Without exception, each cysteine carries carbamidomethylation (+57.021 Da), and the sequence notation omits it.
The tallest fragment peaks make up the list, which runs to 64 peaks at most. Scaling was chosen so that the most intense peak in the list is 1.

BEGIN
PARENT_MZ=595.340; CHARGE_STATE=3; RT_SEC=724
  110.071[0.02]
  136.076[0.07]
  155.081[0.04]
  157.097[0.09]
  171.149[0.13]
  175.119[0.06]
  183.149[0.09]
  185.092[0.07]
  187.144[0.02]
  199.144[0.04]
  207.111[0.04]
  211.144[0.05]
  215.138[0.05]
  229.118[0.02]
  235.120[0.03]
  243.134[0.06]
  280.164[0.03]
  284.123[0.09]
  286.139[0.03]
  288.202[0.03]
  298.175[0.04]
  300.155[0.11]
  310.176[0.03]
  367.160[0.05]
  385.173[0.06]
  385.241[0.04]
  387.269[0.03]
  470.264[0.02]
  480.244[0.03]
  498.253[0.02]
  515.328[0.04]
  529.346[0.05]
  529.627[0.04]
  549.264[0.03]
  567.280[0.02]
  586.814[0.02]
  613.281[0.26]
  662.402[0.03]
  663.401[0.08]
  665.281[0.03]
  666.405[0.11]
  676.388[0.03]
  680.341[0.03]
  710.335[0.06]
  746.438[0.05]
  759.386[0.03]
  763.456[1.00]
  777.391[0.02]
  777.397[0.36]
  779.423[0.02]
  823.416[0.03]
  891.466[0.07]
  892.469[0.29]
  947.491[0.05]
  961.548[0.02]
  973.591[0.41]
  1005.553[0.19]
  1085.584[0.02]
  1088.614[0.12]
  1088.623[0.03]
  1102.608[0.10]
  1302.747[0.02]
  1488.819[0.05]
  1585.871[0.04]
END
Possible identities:
1) VVPGETIDPIPHQLLR, probability 99%
Molecular formula: C81H134N22O23
Intensity explained: 47%
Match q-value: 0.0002
Measured neutral mass: 1782.998 Da
Residues whose order the peaks leave open: G4-E5, T6-I7, P9-I10, Q13-L14
Peak annotations: 763.456: y6, 973.591: y8, 613.281: int PGETID, 171.149: a2, 666.405: y5, 284.123: int PGE, 385.173: int PGET, 175.119: y1, 529.346: y4, 746.438: y6-NH3, 1488.819: y13, 1585.871: y14, 199.144: b2, 288.202: y2, 1088.623: y9, 1302.747: y11, 110.071: imm. H, 498.253: int PGETI
Another precursor seems to contribute: LEGLPPSWYK (2+), giving 243.134: b2, 300.155: b3, 310.176: y2, 680.341: y5, 777.391: y6, 947.491: y8

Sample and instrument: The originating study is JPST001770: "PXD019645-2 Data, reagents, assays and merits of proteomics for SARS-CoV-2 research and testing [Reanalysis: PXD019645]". The proteins underwent trypsin digestion. Spectra were acquired on Orbitrap Fusion Lumos.